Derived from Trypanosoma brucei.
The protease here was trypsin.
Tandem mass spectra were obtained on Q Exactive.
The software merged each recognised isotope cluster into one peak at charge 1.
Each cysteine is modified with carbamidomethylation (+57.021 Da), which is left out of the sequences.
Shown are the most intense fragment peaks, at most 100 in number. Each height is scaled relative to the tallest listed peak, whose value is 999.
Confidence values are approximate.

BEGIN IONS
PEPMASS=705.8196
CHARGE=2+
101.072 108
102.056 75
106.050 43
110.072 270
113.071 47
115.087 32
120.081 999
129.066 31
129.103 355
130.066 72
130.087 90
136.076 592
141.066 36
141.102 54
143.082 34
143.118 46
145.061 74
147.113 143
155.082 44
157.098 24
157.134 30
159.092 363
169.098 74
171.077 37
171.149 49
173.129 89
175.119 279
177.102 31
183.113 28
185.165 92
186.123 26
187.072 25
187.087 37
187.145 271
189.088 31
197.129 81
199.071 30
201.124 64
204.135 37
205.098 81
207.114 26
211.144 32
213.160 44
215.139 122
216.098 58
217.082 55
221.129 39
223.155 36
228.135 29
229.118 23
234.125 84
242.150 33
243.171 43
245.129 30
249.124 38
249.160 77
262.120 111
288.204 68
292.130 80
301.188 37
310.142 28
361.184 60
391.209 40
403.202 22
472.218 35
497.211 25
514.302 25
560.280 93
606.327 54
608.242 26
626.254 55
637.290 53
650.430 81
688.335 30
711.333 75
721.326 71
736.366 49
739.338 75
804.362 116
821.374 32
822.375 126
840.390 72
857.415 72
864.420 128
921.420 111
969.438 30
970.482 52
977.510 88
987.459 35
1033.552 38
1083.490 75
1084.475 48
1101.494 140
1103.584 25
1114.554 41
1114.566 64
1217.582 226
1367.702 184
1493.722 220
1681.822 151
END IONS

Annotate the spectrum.
y1 +S	106.050
y3 +FG	310.142
b2 +ES	217.082
b6	626.254
b7 +L	739.338
b8 +T	840.390
b9 +F	987.459
b10 +N	1101.494
y2-H2O	145.061
y3-H2O	292.130
b2-H2O	199.071
b6-H2O	608.242
b7-H2O	721.326
b8-H2O	822.375
b9-H2O	969.438
b10-H2O	1083.490
b10-NH3	1084.475
a1	102.056
a2	189.088
imm(H)	110.072
imm(F)	120.081

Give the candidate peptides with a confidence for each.
ESGNHTLTFNFGS (confidence 99%)